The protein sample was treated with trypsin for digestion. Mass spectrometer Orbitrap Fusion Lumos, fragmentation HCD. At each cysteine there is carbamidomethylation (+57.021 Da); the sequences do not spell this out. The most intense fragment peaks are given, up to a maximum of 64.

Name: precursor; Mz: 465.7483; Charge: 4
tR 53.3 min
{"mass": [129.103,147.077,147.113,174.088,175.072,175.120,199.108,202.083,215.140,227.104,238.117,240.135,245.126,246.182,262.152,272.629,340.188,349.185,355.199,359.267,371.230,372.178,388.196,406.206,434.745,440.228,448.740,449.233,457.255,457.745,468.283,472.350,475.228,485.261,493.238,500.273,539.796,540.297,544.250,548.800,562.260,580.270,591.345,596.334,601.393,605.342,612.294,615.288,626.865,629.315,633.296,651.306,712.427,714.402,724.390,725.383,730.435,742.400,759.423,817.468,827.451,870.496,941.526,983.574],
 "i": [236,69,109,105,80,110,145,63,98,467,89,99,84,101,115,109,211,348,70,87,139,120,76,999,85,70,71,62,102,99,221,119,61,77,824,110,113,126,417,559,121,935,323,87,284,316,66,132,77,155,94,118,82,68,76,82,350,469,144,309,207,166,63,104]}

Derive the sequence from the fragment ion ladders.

Precursor record: m/z 465.7483 | charge 4+ | neutral mass 1858.964 Da.

y series | from C-terminus | start H2O + H+ (19.018):
y1 175.120: +156.102 = R
y2 262.152: +87.032 = S
y3 349.185: +87.033 = S
y4 406.206: +57.021 = G
y5 493.238: +87.032 = S
y6 580.270: +87.032 = S
y7 651.306: +71.036 = A
The gap from the last y ion to the whole peptide (MH+) is 1208.67, which corresponds to a gap of unknown composition

b series | from N-terminus | start H+ (1.007):
b 371.230: +370.223 = a gap of unknown composition
b 500.273: +129.043 = E
b 629.315: +129.042 = E
b 742.400: +113.085 = L/I
b 870.496: +128.096 = K

From b 870.496, y 651.306 and the neutral mass: 339.18 = a gap of unknown composition

What the steps support is {370.223}EELK{339.18}ASSGSSR; they leave the rest open. L = Leu or Ile.

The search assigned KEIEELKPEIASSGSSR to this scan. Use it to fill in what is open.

KEI weighs 370.222, for the gap of 370.223.
PEI weighs 339.179, for the gap of 339.18.
The whole peptide comes to 1858.964 Da, against 1858.964 measured.

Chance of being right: 99%
Labelled peaks: 147.077 int SS-CO, 175.072 int SS, 175.120 y1, 199.108 int PE-CO, 227.104 int PE, 238.117 y5-H2O++, 240.135 b2-H2O, 245.126 y2-NH3, 262.152 y2, 340.188 int PEI, 349.185 y3, 355.199 int KPE, 371.230 b3, 372.178 int EIE, 388.196 y4-H2O, 406.206 y4, 468.283 int ELKP, 475.228 y5-H2O, 485.261 int IEEL, 493.238 y5, 500.273 b4, 539.796 b9-H2O++, 540.297 b9-H2O++ M+1, 548.800 b9++, 562.260 y6-H2O, 580.270 y6, 596.334 b10-H2O++, 605.342 b10++, 612.294 b5-NH3, 629.315 b5, 633.296 y7-H2O, 651.306 y7, 714.402 a6, 724.390 b6-H2O, 742.400 b6, 870.496 b7